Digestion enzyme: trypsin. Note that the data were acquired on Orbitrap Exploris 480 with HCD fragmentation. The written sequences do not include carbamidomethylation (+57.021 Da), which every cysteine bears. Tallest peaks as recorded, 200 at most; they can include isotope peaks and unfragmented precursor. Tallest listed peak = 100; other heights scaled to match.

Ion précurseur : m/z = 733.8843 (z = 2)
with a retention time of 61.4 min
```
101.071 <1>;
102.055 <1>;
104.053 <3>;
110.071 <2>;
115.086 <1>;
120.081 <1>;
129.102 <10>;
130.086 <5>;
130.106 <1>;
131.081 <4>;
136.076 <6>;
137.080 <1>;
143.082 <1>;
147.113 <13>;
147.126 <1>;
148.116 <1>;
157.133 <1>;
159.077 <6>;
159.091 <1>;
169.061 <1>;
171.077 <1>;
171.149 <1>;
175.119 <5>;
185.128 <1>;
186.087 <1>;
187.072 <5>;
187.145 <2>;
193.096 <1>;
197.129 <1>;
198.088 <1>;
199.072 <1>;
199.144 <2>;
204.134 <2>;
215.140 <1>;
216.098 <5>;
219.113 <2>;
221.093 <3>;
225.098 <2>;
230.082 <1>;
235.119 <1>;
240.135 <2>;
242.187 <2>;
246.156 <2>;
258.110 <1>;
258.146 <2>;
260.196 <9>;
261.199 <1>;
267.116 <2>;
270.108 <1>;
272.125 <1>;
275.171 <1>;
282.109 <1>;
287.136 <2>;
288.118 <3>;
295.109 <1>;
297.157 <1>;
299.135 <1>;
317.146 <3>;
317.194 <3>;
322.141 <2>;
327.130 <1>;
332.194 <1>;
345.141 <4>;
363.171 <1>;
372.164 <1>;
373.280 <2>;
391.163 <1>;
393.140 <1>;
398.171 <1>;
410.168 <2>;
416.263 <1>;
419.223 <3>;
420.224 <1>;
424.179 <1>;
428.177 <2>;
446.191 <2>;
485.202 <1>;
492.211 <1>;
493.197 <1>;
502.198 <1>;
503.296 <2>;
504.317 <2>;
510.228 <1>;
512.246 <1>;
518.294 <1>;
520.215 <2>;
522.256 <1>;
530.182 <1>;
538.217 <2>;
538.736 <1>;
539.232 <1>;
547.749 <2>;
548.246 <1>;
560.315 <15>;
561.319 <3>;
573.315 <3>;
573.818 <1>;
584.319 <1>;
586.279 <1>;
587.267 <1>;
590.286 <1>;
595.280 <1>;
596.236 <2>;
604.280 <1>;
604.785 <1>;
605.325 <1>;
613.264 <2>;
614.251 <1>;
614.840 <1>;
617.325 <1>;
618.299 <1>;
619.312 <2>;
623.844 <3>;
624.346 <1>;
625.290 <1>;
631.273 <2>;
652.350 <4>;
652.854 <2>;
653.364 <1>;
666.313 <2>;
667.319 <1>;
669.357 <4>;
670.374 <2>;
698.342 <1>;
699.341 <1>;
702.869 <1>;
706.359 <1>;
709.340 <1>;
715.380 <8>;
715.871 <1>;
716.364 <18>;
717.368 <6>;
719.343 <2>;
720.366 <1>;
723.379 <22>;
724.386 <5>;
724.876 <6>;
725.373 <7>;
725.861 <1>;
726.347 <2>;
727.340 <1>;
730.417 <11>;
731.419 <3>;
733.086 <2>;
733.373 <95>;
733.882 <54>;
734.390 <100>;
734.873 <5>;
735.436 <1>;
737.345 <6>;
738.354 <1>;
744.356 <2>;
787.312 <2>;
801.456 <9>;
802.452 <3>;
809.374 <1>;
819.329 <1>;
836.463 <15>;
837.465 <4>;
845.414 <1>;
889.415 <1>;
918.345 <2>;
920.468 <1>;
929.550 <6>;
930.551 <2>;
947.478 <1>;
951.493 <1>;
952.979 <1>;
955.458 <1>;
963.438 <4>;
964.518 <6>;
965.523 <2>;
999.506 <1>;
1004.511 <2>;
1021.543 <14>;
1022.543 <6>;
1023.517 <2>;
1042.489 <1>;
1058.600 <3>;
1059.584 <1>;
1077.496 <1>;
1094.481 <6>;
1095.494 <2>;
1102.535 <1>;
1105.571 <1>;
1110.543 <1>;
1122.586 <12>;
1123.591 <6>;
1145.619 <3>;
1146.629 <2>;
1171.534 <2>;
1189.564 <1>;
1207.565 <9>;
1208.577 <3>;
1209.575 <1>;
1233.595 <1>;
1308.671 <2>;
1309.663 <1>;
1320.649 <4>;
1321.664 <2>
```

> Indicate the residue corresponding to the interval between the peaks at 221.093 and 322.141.
Gap 101.048: threonine (T), residue mass 101.048.

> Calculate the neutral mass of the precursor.
With 1.00728 as the proton mass, (m/z − 1.00728) × 2 = 1465.754 Da.

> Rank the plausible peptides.
YGTSEKAPEMLLK
Certainty: 0.99

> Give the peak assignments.
mz,ion
102.055,immonium E
104.053,immonium M
129.102,y1-H2O
130.086,y1-NH3
130.106,y1-H2O iso1
136.076,immonium Y
137.080,immonium Y iso1
147.113,y1
148.116,y1 iso1
193.096,a2
221.093,b2
242.187,y2-H2O
260.196,y2
261.199,y2 iso1
322.141,b3
373.280,y3
391.163,b4-H2O
504.317,y4
538.217,b5
538.736,b10-H2O++
539.232,b10-NH3++
547.749,b10++
548.246,b10++ iso1
573.315,y10++
573.818,y10++ iso1
595.280,b11-H2O++
604.280,b11++
604.785,b11++ iso1
614.840,y11-H2O++
623.844,y11++
624.346,y11++ iso1
652.350,y12++
652.854,y12++ iso1
666.313,b6
667.319,b6 iso1
719.343,b7-H2O
724.876,precursor-H2O++
725.373,precursor-NH3++
730.417,y6
731.419,y6 iso1
733.882,precursor++
737.345,b7
738.354,b7 iso1
801.456,y7
802.452,y7 iso1
929.550,y8
930.551,y8 iso1
963.438,b9
1058.600,y9
1094.481,b10
1095.494,b10 iso1
1145.619,y10
1146.629,y10 iso1
1189.564,b11-H2O
1207.565,b11
1208.577,b11 iso1
1209.575,b11 iso2
1320.649,b12
1321.664,b12 iso1

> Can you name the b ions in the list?
b2, b3, b5, b6, b7, b9, b10, b11 and b12.

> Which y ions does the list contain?
y1, y2, y3, y4, y6, y7, y8, y9, y10, y11 and y12.

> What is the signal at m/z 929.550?
You are looking at y8 at m/z 929.550, which corresponds to the last 8 residues (KAPEMLLK), charge 1+.

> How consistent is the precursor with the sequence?
Calculation gives m/z 733.8816, hence an error of +3.7 ppm.